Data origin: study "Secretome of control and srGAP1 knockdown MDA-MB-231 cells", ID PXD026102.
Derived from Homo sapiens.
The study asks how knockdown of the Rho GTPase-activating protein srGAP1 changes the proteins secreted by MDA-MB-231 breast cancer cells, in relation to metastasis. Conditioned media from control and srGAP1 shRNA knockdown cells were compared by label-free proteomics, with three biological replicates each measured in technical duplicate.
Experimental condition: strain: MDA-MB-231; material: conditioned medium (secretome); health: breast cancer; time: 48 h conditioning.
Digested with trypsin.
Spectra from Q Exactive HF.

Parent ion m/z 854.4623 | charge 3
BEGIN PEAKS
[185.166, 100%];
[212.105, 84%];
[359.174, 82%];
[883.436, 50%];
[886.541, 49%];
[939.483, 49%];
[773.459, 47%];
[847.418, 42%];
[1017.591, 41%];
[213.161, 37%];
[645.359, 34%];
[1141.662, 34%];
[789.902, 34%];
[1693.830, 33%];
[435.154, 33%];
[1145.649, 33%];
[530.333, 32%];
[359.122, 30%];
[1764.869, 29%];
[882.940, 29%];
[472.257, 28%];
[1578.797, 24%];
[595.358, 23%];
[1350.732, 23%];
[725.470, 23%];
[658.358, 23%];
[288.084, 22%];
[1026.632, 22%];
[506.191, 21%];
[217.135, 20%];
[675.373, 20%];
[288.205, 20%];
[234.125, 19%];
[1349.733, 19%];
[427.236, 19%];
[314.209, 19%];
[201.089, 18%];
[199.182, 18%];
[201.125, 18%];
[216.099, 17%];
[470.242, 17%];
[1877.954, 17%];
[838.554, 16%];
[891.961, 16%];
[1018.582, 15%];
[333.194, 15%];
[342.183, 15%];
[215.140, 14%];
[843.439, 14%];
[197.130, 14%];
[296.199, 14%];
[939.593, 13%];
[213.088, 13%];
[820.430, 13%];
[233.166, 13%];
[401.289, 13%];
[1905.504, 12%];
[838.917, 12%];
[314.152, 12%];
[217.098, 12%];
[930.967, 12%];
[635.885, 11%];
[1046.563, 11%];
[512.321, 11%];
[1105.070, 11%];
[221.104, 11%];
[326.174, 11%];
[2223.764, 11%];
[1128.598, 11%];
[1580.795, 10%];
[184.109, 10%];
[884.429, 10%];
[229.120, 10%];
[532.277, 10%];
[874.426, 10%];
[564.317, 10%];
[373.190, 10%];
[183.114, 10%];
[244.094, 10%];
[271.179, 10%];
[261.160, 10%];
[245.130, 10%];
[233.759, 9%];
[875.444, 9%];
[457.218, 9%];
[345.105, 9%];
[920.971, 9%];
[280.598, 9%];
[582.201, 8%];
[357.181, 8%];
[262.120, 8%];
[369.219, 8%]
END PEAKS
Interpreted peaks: 184.109 is int(PN-CO), 185.166 is a2, 212.105 is int(PN), 213.161 is b2, 233.166 is int(FL-CO), 234.125 is int(NF-CO), 244.094 is int(AN[+0.9840]G), 261.160 is int(FL), 262.120 is int(NF), 271.179 is y2-NH3, 288.205 is y2, 345.105 is int(N[+0.9840]GGD), 357.181 is int(LAN[+0.9840]G), 359.174 is int(PNF), 373.190 is int(QMI), 401.289 is y3, 472.257 is int(LPNF), 512.321 is y4-H2O, 530.333 is y4, 564.317 is y9-H2O^2, 645.359 is y5, 675.373 is y11^2, 773.459 is y6, 789.902 is y14^2, 838.917 is y15-NH3^2, 847.418 is y15^2, 874.426 is y16-NH3^2, 882.940 is y16^2, 883.436 is y16^2+i, 886.541 is y7, 930.967 is y17-NH3^2, 939.483 is y17^2, 1017.591 is y8, 1145.649 is y9, 1349.733 is y11, 1350.732 is y11+i, 1578.797 is y14, 1693.830 is y15, 1764.869 is y16, 1877.954 is y17
Possible sequences:
* VILPNFLAN[+0.9840]GGDGFQMIKDELLR - 0.99
Modifications: deamidation on N9
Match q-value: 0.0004
Organism: Homo sapiens